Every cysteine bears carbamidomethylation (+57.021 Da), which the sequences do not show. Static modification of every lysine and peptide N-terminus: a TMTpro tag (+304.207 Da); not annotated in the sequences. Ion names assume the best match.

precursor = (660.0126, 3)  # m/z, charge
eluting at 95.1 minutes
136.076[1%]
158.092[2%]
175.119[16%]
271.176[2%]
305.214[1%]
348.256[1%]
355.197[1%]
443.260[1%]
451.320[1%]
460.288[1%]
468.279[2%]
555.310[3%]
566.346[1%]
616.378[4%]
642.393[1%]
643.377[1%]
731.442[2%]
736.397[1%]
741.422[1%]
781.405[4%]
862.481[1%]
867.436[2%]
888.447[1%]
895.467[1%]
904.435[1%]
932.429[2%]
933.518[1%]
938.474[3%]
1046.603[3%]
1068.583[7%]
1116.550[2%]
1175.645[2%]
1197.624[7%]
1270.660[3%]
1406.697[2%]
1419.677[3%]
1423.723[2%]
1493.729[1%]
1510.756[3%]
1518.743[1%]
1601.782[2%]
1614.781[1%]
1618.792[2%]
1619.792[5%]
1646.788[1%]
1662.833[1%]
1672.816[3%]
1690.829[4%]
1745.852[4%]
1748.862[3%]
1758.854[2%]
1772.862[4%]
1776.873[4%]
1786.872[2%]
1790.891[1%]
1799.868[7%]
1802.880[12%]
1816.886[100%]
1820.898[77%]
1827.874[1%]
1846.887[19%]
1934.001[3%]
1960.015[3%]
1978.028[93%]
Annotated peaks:
* 175.12 = y_1 +R
* 460.29 = y_4 +TAL
* 731.44 = y_7 +ATV
* 862.48 = y_8 +M
* 933.52 = y_9 +A
* 1046.60 = y_10 +I
* 1197.62 = y_11 +E(+21.98)
* 1423.72 = y_13 +PE
* 1510.76 = y_14 +S
* 468.28 = b_1 +Y
* 555.31 = b_2 +S
* 781.41 = b_4 +PE
* 932.43 = b_5 +E(+21.98)
* 1116.55 = b_7 +IA
* 1419.68 = b_10 +MAT
* 1518.74 = b_11 +V
* 1619.79 = b_12 +T
* 1690.83 = b_13 +A
* 158.09 = y_1-NH3
* 271.18 = y_2-NH3
* 443.26 = y_4-NH3
* 642.39 = y_6-H2O
* 643.38 = y_6-NH3
* 1406.70 = y_13-NH3
* 1493.73 = y_14-NH3
* 1601.78 = b_12-H2O
* 1672.82 = b_13-H2O
* 904.44 = a_5
* 1662.83 = a_13
* 1978.03 = parent
* 136.08 = imm. Y
* 305.21 = intact tag
Sequences that fit:
#1 YSPEEIAMATVTALR plus a sodium ion in place of a proton (+21.982 Da), site not determined (90%)
Taxon: Rattus norvegicus

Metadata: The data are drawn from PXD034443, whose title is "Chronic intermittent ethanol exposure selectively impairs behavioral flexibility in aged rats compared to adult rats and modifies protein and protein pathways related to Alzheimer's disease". Sample source (organism): Rattus norvegicus. The sample: material: hippocampus; time: aged (70 weeks old at start); tmt mix: ethanol gavage and water gavage rats; fraction: 6. The protease here was trypsin. Instrument of acquisition: Q Exactive HF.